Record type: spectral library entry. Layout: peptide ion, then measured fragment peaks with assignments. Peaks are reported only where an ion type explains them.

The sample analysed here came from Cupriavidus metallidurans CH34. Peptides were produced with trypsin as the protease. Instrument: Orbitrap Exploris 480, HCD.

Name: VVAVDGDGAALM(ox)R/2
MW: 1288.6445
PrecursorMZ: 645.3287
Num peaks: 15
143.118 45 internal VA-CO
158.092 10 y1-NH3
171.113 38 internal VA
171.149 100 a2
175.120 28 y1
199.144 100 b2
270.181 58 b3
570.337 11 y6-CH4SO
634.328 12 y6
742.383 29 y8-CH4SO
806.385 12 y8
857.415 50 y9-CH4SO
921.415 43 y9
1020.465 11 y10
1091.514 14 y11
Probability correct: 99%

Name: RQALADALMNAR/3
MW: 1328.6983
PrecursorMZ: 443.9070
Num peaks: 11
158.092 36 y1-NH3
175.119 88 y1
328.185 55 b6^2+
356.202 25 b3
360.200 38 y3
469.289 28 b4
491.234 97 y4
604.320 35 y5
655.351 100 b6
675.362 19 y6
726.388 49 b7
Probability correct: 99%